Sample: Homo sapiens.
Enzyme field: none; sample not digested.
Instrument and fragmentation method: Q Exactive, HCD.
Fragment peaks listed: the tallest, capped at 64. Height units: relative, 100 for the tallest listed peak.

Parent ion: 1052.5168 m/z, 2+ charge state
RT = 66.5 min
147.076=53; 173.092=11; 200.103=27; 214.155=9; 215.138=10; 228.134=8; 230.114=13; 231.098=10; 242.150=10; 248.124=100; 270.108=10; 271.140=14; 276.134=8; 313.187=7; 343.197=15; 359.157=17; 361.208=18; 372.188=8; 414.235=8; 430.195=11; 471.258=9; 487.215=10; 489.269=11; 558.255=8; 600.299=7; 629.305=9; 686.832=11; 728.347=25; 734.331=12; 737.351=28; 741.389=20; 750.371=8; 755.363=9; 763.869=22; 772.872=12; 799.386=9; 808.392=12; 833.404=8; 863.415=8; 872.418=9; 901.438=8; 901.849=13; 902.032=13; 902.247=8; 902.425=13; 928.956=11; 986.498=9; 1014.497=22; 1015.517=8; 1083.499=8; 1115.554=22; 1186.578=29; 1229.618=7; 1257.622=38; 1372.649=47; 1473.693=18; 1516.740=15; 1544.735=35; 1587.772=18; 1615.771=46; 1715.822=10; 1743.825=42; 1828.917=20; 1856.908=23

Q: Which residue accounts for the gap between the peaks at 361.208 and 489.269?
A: Difference 128.061, in line with glutamine (Q) (residue mass 128.059).

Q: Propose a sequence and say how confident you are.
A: LNEDLRSWTAADTAAQITQ (confidence 0.99)

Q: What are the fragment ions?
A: 147.076 [y1 +Q] | 248.124 [y2 +T] | 361.208 [y3 +I] | 489.269 [y4 +Q] | 228.134 [b2 +LN] | 741.389 [b6] | 1014.497 [b8 +SW] | 1115.554 [b9 +T] | 1186.578 [b10 +A] | 1257.622 [b11 +A] | 1372.649 [b12 +D] | 686.832 [b12²⁺] | 1473.693 [b13 +T] | 737.351 [b13²⁺] | 1544.735 [b14 +A] | 772.872 [b14²⁺] | 1615.771 [b15 +A] | 808.392 [b15²⁺] | 1743.825 [b16 +Q] | 872.418 [b16²⁺] | 1856.908 [b17 +I] | 928.956 [b17²⁺] | 230.114 [y2-H2O] | 231.098 [y2-NH3] | 343.197 [y3-H2O] | 471.258 [y4-H2O] | 901.438 [y9-NH3] | 728.347 [b13-H2O²⁺] | 763.869 [b14-H2O²⁺] | 799.386 [b15-H2O²⁺] | 863.415 [b16-H2O²⁺] | 1516.740 [a14] | 1587.772 [a15] | 1828.917 [a17] | 173.092 [internal TA] | 200.103 [internal AQ] | 214.155 [internal QI-CO] | 215.138 [internal IT] | 242.150 [internal QI] | 271.140 [internal AAQ] | 313.187 [internal AQI] | 359.157 [internal TAAD] | 372.188 [internal TAAQ] | 414.235 [internal AQIT]

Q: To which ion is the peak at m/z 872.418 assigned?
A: It is b16²⁺ at m/z 872.418: the first 16 residues (LNEDLRSWTAADTAAQ), charge 2+.